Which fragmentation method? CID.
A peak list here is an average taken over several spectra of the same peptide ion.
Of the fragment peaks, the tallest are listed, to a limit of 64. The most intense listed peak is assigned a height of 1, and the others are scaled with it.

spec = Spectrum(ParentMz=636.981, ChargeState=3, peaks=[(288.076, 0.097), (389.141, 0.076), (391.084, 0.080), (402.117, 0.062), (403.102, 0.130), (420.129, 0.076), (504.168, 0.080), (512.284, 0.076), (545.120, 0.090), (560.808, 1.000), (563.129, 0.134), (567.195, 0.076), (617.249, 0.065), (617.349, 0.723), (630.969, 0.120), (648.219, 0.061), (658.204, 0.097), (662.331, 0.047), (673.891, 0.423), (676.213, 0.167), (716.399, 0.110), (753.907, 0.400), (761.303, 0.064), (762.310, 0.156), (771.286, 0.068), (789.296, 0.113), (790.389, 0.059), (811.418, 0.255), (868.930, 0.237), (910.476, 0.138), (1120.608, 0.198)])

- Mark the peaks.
  716.399  y6
910.476  y8
512.284  y9²⁺
1120.608  y10
560.808  y10²⁺
617.349  y11²⁺
673.891  y12²⁺
753.907  y13²⁺
811.418  y14²⁺
868.930  y15²⁺
288.076  b3
403.102  b4
563.129  b5
676.213  b6
789.296  b7
545.120  b5-H2O
658.204  b6-H2O
771.286  b7-H2O
648.219  a6
761.303  a7
630.969  p-H2O³⁺
389.141  DC(cam)L internal
391.084  DDC(cam) internal
504.168  DDC(cam)L internal
662.331  PLGHWA internal

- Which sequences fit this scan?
  GDDDC(cam)LLPLGHWAQIAK, very strong

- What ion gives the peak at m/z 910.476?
  The peak at m/z 910.476 comes from y8, that is, the last 8 residues (GHWAQIAK), charge 1+.

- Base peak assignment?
  m/z 560.808 is assigned as y10²⁺, that is, the last 10 residues (PLGHWAQIAK), charge 2+.

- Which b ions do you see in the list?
  b3, b4, b5, b6 and b7.